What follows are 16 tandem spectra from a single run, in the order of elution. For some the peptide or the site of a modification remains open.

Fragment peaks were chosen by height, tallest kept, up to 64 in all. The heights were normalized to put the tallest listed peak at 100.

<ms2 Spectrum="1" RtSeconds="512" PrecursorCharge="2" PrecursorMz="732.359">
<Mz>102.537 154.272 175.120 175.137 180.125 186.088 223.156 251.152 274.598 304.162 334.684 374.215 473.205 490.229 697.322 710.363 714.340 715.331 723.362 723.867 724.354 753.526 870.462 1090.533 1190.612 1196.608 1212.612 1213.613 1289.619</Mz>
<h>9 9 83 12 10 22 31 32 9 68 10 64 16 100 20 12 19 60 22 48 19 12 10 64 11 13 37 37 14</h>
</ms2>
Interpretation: MIEDVLKDSEER, probability 90%
Explained intensity: 29%
Protein's organism: Acididesulfobacillus acetoxydans
Neutral mass: 1462.703 Da
Annotated peaks: {"175.120": "y1", "304.162": "y2", "723.362": "p-H2O 2+", "1090.533": "y9", "1289.619": "b11"}

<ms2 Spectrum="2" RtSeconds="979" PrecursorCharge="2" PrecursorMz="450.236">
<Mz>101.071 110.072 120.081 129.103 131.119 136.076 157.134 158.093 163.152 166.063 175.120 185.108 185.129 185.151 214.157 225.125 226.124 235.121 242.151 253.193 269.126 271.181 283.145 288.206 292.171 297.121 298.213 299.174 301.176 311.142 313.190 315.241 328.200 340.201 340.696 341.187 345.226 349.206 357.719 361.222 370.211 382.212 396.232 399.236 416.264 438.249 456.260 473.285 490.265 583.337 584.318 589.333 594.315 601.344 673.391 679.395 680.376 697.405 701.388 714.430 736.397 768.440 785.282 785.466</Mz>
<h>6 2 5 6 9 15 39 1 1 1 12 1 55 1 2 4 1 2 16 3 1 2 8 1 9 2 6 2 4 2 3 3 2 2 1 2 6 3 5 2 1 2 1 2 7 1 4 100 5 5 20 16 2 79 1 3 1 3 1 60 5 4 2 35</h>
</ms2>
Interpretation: YFVESVR, probability 90%
Explained intensity: 12%
Neutral mass: 898.457 Da
Annotated peaks: {"120.081": "Imm-F", "136.076": "Imm-Y", "158.093": "y1-NH3", "175.120": "y1", "283.145": "a2", "311.142": "b2", "361.222": "y3", "382.212": "a3", "490.265": "y4", "589.333": "y5", "736.397": "y6"}
Likely co-fragmented peptide: LALQGAGIR/2 at m/z 449.78, with b2 185.129, y2 288.206, b3 298.213, y3 345.226, y4 416.264, y5 473.285, y6 601.344, y7 714.430, y8 785.466

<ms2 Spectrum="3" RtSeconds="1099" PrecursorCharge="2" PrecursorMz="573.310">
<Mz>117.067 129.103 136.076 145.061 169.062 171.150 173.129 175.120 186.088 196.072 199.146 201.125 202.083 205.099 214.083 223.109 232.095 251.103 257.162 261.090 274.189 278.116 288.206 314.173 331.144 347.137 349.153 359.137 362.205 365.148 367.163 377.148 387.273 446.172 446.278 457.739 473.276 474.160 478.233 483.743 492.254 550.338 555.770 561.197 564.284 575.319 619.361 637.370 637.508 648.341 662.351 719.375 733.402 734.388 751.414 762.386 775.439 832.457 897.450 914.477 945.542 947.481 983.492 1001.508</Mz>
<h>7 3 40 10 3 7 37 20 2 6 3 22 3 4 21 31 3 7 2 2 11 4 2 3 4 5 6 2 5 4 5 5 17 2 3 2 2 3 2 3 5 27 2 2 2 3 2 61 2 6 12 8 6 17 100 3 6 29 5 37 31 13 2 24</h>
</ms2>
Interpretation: VVDLASDSIAR, probability 90%
Explained intensity: 12%
Protein's organism: Acididesulfobacillus acetoxydans
Neutral mass: 1144.605 Da
Annotated peaks: {"171.150": "a2", "175.120": "y1", "199.146": "b2", "314.173": "b3", "446.278": "y4", "648.341": "y6", "719.375": "y7", "832.457": "y8", "947.481": "y9"}
Likely co-fragmented peptide: GSSYNSYLVR/2 at m/z 573.29, with b2 145.061, b3 232.095, y2 274.189, y3 387.273, y4 550.338, y5 637.370, y6 751.414, y7 914.477, y8 1001.508

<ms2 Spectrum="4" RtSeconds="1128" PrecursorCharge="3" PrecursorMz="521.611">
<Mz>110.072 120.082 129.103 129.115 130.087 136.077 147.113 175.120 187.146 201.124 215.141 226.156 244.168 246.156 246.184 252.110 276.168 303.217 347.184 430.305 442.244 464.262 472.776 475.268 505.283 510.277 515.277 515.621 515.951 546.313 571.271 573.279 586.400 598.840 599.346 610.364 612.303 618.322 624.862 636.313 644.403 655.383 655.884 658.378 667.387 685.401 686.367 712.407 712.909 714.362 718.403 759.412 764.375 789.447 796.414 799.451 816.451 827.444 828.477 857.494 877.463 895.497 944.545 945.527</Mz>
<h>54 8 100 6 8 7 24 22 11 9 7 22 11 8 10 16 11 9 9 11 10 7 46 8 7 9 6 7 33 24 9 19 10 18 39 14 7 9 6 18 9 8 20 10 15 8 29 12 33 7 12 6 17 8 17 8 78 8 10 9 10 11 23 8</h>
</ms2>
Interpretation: RVGEMIIQSMDKR, probability 90%
Explained intensity: 17%
Protein's organism: Acididesulfobacillus acetoxydans
Neutral mass: 1561.811 Da
Annotated peaks: {"120.082": "b2-NH3 2+", "129.115": "a1", "175.120": "y1", "303.217": "y2", "442.244": "b4", "464.262": "b8 2+", "573.279": "b5", "636.313": "y5", "658.378": "a6", "686.367": "b6", "764.375": "y6", "799.451": "b7", "877.463": "y7"}

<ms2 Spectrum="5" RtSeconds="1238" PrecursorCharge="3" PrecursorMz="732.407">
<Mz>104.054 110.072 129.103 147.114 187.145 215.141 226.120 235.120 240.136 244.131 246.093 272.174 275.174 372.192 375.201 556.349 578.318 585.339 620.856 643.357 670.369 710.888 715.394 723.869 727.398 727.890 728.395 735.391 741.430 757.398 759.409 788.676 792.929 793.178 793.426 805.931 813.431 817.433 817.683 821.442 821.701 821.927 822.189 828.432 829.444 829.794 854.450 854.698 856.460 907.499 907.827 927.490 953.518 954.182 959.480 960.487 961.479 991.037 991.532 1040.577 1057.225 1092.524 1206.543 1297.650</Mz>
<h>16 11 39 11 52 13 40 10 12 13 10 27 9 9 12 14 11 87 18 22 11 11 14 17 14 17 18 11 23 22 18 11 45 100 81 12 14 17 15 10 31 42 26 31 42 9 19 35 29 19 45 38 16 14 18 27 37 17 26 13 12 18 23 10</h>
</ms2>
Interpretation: TLDQLRDKGQLADGVPLGGGGK, probability 90%
Explained intensity: 31%
Protein's organism: Acididesulfobacillus acetoxydans
Neutral mass: 2194.199 Da
Annotated peaks: {"129.103": "y1-H2O", "147.114": "y1", "187.145": "a2", "215.141": "b2", "244.131": "y3-NH3", "375.201": "y5", "578.318": "b10 2+", "585.339": "y7", "670.369": "b12 2+", "727.890": "b13 2+", "728.395": "b13 2+ 13C", "741.430": "y9", "805.931": "b15 2+", "854.450": "b16 2+", "856.460": "y10", "927.490": "y11", "953.518": "b8-NH3", "991.037": "y20 2+", "991.532": "y20 2+ 13C", "1040.577": "y12"}
Likely co-fragmented peptide: GTVNMMANGPGSLGR/2 at m/z 731.35, with b4 372.192, y7 643.357, y8 757.398, y9 828.432, y10 959.480

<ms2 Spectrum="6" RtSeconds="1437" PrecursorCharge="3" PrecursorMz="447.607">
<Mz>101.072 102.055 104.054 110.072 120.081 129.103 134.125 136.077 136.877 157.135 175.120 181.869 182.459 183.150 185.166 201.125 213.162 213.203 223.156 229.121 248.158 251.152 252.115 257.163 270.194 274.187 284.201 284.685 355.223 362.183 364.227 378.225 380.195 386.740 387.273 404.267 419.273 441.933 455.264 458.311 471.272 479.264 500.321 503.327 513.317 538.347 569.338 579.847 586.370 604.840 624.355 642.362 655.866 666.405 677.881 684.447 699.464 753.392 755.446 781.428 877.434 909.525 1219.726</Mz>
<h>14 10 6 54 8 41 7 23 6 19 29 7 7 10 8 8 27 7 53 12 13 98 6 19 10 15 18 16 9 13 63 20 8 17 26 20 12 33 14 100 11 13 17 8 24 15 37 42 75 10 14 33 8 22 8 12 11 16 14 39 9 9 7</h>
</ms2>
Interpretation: RLKDELQALVR, probability 99%
Explained intensity: 36%
Protein's organism: Acididesulfobacillus acetoxydans
Neutral mass: 1339.799 Da
Annotated peaks: {"101.072": "Imm-Q", "102.055": "Imm-E", "175.120": "y1", "248.158": "b4-H2O 2+", "257.163": "b4 2+", "270.194": "b2", "274.187": "y2", "378.225": "b6 2+", "387.273": "y3", "441.933": "p-NH3 3+", "458.311": "y4", "513.317": "b4", "569.338": "y5-NH3", "586.370": "y5", "624.355": "b5-H2O", "642.362": "b5", "755.446": "b6"}
Likely co-fragmented peptide: HIEVTDALKDYVTKR/4 at m/z 447.75, with b2 251.152, b3 380.195, y3 404.267, b4 479.264, y6 781.428, y7 909.525

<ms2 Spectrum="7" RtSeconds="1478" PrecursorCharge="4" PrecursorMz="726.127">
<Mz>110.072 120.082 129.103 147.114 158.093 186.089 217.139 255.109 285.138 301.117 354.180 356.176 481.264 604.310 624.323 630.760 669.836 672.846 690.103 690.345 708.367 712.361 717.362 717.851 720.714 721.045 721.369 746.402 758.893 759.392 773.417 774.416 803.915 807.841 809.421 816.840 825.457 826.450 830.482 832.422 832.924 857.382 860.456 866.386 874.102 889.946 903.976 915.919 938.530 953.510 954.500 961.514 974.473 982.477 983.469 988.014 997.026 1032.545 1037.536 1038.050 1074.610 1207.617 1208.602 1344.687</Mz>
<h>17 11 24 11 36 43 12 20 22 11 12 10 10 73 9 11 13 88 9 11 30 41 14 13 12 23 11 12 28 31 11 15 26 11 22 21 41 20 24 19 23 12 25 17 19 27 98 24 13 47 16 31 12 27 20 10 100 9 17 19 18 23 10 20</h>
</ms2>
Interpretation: DGKPVGSALIGQDFTAPGYFHGRPSAAGK, probability 90%
Explained intensity: 31%
Protein's organism: Acididesulfobacillus acetoxydans
Neutral mass: 2900.479 Da
Annotated peaks: {"110.072": "Imm-H", "120.082": "Imm-F", "129.103": "y1-H2O", "147.114": "y1", "301.117": "internal-GQD", "624.323": "y12 2+", "672.846": "y13 2+", "708.367": "y14 2+", "712.361": "b8", "758.893": "y15 2+", "759.392": "y15 2+ 13C", "825.457": "b9", "832.422": "y16 2+", "832.924": "y16 2+ 13C", "889.946": "y17 2+", "938.530": "b10", "982.477": "y19 2+", "1344.687": "y13"}

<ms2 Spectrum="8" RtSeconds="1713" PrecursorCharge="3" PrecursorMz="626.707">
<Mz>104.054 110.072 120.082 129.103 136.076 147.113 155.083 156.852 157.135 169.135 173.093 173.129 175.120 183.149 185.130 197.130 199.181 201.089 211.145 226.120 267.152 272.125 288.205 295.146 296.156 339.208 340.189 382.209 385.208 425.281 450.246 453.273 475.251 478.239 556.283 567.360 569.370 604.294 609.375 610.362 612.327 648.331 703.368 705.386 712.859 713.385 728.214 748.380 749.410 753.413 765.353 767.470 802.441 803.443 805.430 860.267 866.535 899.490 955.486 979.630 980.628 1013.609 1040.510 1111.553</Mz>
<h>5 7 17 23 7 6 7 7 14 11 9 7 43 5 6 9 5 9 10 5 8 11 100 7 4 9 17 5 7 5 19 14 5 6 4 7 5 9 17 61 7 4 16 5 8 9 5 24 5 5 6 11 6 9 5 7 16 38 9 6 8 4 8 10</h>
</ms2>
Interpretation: IKDIVPTVLPVVEAQEK, probability 99%
Explained intensity: 26%
Protein's organism: Acididesulfobacillus acetoxydans
Neutral mass: 1877.099 Da
Annotated peaks: {"129.103": "y1-H2O", "147.113": "y1", "339.208": "b3-H2O", "340.189": "b3-NH3", "450.246": "y8 2+", "453.273": "b4-NH3", "475.251": "y4", "569.370": "b5", "604.294": "y5", "703.368": "y6", "767.470": "b7", "802.441": "y7", "866.535": "b8", "899.490": "y8", "979.630": "b9"}
Likely co-fragmented peptide: EAAIAEAIAFKETEMQK/3 at m/z 627.32, with b2 201.089, b3 272.125, b4 385.208, y6 765.353, y8 1040.510, y9 1111.553

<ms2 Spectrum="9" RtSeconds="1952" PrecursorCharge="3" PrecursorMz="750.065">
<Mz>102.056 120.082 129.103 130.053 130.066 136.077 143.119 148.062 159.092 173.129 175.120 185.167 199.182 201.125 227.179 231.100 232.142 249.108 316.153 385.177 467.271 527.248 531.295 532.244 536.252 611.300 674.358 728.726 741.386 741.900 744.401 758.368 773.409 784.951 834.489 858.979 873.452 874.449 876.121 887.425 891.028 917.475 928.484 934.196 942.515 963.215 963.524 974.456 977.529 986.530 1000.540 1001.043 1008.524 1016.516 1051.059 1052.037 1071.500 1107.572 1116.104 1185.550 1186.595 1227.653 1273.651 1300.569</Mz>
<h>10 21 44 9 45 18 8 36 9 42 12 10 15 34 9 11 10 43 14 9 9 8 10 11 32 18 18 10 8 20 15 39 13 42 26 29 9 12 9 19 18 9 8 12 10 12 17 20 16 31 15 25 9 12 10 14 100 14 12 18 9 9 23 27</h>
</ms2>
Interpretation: VGNTLLKESIGDVRYAPWTE, probability 90%
Explained intensity: 24%
Protein's organism: Acididesulfobacillus acetoxydans
Neutral mass: 2247.173 Da
Annotated peaks: {"102.056": "Imm-E", "129.103": "a2", "136.077": "Imm-Y", "148.062": "y1", "159.092": "Imm-W", "231.100": "y2-H2O", "249.108": "y2", "532.244": "y4", "858.979": "b16 2+", "873.452": "y15-H2O 2+", "942.515": "b9", "1000.540": "b18 2+", "1001.043": "b18 2+ 13C", "1051.059": "b19 2+", "1227.653": "b12"}
Likely co-fragmented peptide: SLDNPSEFFMTGR/2 at m/z 750.85, with y1 175.120, b2 201.125, y2 232.142, b3 316.153, b5 527.248, y5 611.300, y6 758.368, y9 1071.500, y11 1300.569

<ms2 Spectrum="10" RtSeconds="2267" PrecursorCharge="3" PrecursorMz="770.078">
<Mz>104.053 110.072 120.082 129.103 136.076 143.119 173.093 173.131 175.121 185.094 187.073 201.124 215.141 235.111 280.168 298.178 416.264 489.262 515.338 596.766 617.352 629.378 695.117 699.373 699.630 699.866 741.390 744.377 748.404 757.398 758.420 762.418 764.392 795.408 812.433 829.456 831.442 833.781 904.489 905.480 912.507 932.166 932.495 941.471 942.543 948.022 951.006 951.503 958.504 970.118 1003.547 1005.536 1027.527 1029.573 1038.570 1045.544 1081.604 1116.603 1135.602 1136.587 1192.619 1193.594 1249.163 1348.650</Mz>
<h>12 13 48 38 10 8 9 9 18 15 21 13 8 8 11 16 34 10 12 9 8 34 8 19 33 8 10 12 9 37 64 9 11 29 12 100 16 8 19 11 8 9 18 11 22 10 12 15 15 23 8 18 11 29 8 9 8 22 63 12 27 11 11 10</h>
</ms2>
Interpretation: MKENQLTLSFSSLAENVGIAR, probability 98%
Explained intensity: 49%
Protein's organism: Acididesulfobacillus acetoxydans
Neutral mass: 2307.212 Da
Annotated peaks: {"104.053": "Imm-M", "120.082": "Imm-F", "173.131": "internal-LS-CO", "175.121": "y1", "201.124": "internal-LS", "215.141": "internal-LT", "235.111": "internal-SF", "416.264": "y4", "515.338": "y5", "629.378": "y6", "741.390": "y7-NH3", "744.377": "b6", "758.420": "y7", "764.392": "p-NH3 3+", "812.433": "y8-NH3", "829.456": "y8", "941.471": "b8-NH3", "942.543": "y9", "951.503": "y18-H2O 2+", "958.504": "b8", "1027.527": "b9-H2O", "1029.573": "y10", "1045.544": "b9", "1116.603": "y11", "1192.619": "b10", "1348.650": "b12-H2O"}

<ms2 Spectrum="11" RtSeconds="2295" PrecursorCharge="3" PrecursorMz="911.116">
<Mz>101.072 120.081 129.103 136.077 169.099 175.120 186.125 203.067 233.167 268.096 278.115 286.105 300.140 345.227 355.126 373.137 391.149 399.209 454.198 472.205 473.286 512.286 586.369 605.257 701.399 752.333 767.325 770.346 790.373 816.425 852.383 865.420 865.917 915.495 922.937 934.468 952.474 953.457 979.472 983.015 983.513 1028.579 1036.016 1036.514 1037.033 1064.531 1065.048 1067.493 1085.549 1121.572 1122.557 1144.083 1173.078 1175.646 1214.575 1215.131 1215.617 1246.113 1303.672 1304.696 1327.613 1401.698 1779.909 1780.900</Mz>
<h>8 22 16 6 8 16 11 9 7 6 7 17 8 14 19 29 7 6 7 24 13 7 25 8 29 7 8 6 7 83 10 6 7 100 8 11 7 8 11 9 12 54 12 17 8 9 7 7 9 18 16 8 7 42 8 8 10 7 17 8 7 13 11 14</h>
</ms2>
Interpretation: DSTSVNYGKPDYTQFLVDDIQGLR, probability 99%
Explained intensity: 65%
Protein's organism: Acididesulfobacillus acetoxydans
Neutral mass: 2730.326 Da
Annotated peaks: {"101.072": "Imm-Q", "120.081": "Imm-F", "136.077": "Imm-Y", "175.120": "y1", "186.125": "internal-GK", "203.067": "b2", "278.115": "internal-NY", "286.105": "b3-H2O", "345.227": "y3", "373.137": "b4-H2O", "391.149": "b4", "472.205": "b5-H2O", "473.286": "y4", "586.369": "y5", "605.257": "internal-PDYTQ", "701.399": "y6", "752.333": "internal-PDYTQF", "767.325": "b7", "816.425": "y7", "852.383": "b15 2+", "915.495": "y8", "983.015": "y17 2+", "983.513": "y17 2+ 13C", "1028.579": "y9", "1121.572": "y19 2+", "1175.646": "y10", "1779.909": "y15", "1780.900": "y15 13C"}

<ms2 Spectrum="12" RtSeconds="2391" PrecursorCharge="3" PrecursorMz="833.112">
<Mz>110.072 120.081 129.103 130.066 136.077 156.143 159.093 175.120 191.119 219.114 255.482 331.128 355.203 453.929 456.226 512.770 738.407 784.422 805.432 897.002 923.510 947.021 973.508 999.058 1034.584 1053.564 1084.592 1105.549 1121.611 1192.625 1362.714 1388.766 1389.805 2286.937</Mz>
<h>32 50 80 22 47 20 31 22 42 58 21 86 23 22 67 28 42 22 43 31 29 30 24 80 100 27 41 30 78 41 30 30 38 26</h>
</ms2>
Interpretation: AFAEYDVLLSPVAPTPAFKFGEK, probability 90%
Explained intensity: 39%
Protein's organism: Acididesulfobacillus acetoxydans
Neutral mass: 2496.314 Da
Annotated peaks: {"120.081": "Imm-F", "129.103": "y1-H2O", "130.066": "y2-NH3 2+", "136.077": "Imm-Y", "191.119": "a2", "219.114": "b2", "512.770": "y9 2+", "738.407": "y14 2+", "923.510": "y8", "1121.611": "y10", "1192.625": "y11", "1388.766": "y13"}

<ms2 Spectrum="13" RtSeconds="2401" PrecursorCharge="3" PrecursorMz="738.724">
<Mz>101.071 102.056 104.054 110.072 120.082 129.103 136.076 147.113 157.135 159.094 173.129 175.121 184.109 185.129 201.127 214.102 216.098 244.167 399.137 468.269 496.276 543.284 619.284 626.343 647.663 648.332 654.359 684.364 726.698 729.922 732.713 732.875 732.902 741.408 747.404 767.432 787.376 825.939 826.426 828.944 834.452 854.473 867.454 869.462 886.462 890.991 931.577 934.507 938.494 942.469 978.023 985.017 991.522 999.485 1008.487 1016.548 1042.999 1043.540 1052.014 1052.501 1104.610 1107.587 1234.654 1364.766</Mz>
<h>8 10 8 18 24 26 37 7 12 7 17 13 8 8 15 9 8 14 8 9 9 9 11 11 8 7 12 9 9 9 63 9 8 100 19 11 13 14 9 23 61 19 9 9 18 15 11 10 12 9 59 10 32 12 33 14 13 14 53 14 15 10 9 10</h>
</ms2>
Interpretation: QMSSIWPQALQGWAEGLRR, probability 90%
Explained intensity: 36%
Protein's organism: Acididesulfobacillus acetoxydans
Neutral mass: 2213.150 Da
Annotated peaks: {"101.071": "a1", "102.056": "Imm-E", "104.054": "Imm-M", "159.094": "Imm-W", "175.121": "y1", "684.364": "y12-NH3 2+", "732.713": "p-H2O 3+", "732.902": "y13-NH3 2+", "741.408": "y13 2+", "825.939": "y14-NH3 2+", "834.452": "y14 2+", "890.991": "y15 2+", "934.507": "y16 2+", "978.023": "y17 2+", "1043.540": "y18 2+"}
Likely co-fragmented peptide: LSDEDYELFLHSLWHGVR/3 at m/z 739.37, with b2 201.127, y4 468.269, y6 767.432, y7 854.473, y9 1104.610, y11 1364.766

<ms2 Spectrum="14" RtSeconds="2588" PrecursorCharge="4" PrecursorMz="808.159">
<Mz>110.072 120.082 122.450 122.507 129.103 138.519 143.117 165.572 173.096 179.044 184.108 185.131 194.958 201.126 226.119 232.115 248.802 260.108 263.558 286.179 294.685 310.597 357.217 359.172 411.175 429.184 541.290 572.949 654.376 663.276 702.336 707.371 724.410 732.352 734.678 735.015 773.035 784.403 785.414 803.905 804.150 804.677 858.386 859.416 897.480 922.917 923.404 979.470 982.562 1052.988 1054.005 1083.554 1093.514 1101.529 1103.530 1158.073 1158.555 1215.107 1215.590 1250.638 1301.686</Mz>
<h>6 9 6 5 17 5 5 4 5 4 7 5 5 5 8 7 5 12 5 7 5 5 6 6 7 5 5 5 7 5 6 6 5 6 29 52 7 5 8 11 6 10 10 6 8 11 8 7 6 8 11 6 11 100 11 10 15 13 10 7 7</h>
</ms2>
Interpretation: QMVSIATALIPFLEHDDANRALMGSNMQR, probability 90%
Explained intensity: 59%
Protein's organism: Acididesulfobacillus acetoxydans
Neutral mass: 3228.607 Da
Annotated peaks: {"110.072": "Imm-H", "120.082": "Imm-F", "185.131": "internal-IA", "201.126": "internal-SI", "232.115": "a2", "260.108": "b2", "286.179": "internal-IAT", "357.217": "internal-IATA", "359.172": "b3", "429.184": "b4-NH3", "541.290": "b5-H2O", "702.336": "y18 3+", "732.352": "y13 2+", "734.678": "y19 3+", "735.015": "y19 3+ 13C", "784.403": "b8-H2O", "803.905": "p-NH3 4+", "804.150": "p-NH3 4+ 13C", "858.386": "y15 2+", "897.480": "b9-H2O", "922.917": "y16 2+", "979.470": "y17 2+", "1052.988": "y18 2+", "1101.529": "y19 2+", "1103.530": "b20-NH3 2+", "1158.073": "y20 2+"}

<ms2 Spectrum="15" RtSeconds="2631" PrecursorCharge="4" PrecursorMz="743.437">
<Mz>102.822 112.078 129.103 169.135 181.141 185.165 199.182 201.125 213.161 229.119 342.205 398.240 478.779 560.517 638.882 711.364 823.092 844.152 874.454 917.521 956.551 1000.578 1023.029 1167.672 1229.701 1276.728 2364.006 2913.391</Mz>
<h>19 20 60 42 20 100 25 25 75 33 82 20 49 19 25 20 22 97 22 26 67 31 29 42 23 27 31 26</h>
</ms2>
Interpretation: IVEVPVGEALIGRVVNALGQPIDGKGEIK, probability 60%
Neutral mass: 2969.719 Da
Annotated peaks: {"129.103": "y1-H2O", "185.165": "a2", "201.125": "internal-VE-CO", "213.161": "b2", "229.119": "internal-VE", "342.205": "b3", "478.779": "y9 2+", "844.152": "y25 3+", "917.521": "y18-NH3 2+", "956.551": "y9", "1167.672": "y23 2+"}

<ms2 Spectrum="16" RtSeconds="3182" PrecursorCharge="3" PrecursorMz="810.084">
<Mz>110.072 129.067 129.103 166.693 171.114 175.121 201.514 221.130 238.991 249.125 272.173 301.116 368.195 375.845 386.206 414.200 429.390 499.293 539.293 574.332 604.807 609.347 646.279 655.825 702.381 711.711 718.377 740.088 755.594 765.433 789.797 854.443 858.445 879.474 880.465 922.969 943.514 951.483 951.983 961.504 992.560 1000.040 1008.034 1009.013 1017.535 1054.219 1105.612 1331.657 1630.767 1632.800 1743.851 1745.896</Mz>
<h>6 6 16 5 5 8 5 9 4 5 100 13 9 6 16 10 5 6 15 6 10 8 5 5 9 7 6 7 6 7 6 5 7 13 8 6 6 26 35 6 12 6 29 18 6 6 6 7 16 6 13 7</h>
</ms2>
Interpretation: GADGILGELATQIREWTTEDPR, probability 90%
Explained intensity: 39%
Protein's organism: Acididesulfobacillus acetoxydans
Neutral mass: 2427.230 Da
Annotated peaks: {"129.067": "b2", "175.121": "y1", "272.173": "y2", "301.116": "b4", "386.206": "a5", "414.200": "b5", "858.445": "y14 2+", "922.969": "y15 2+", "951.483": "y16 2+", "951.983": "y16 2+ 13C"}

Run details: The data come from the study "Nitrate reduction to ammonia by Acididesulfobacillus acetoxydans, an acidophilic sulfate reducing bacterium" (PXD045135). Sample species: Acididesulfobacillus acetoxydans. Sample details: strain: DSM 29876; material: cells; medium: anoxic basal medium with glycerol and yeast extract; time: mid-exponential phase; treatment: nitrate as electron acceptor (20 mM nitrate). Peptides were generated by digestion with trypsin. Fragmentation by HCD; spectra measured on Orbitrap Exploris 480.